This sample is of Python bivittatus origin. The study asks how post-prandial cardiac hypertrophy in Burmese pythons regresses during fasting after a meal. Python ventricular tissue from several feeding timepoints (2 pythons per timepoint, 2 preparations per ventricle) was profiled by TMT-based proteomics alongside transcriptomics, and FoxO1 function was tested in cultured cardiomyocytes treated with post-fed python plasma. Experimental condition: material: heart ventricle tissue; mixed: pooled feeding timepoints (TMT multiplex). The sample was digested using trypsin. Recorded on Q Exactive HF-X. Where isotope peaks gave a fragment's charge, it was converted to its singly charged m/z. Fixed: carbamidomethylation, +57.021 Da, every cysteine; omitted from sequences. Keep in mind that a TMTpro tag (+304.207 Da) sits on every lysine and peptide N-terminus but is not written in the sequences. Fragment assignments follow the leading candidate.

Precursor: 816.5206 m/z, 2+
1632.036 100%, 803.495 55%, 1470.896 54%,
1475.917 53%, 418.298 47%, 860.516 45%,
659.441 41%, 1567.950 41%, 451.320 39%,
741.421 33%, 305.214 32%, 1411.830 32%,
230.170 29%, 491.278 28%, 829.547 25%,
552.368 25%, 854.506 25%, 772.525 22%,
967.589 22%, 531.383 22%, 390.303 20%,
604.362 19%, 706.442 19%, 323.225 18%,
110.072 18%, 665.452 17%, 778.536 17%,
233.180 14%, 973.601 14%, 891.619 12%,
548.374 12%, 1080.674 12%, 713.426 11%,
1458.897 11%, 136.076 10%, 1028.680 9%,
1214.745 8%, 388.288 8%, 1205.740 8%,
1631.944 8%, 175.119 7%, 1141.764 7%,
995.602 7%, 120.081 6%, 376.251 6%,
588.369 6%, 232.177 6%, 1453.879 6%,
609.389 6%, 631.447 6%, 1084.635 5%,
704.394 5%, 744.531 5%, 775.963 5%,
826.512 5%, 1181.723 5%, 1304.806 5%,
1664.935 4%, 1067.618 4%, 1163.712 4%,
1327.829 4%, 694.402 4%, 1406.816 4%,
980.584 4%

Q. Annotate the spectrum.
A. 110.07 imm(H), 305.21 whole tag, 376.25 b1, 451.32 y1, 491.28 b2, 552.37 y2, 604.36 b3, 665.45 y3, 713.43 a4, 741.42 b4, 778.54 y4, 826.51 a5, 854.51 b5, 891.62 y5, 967.59 b6, 1028.68 y6, 1080.67 b7, 1141.76 y7, 1163.71 b8-H2O, 1181.72 b8, 1632.04 prec

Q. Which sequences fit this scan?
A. ADLHLLLTK 99%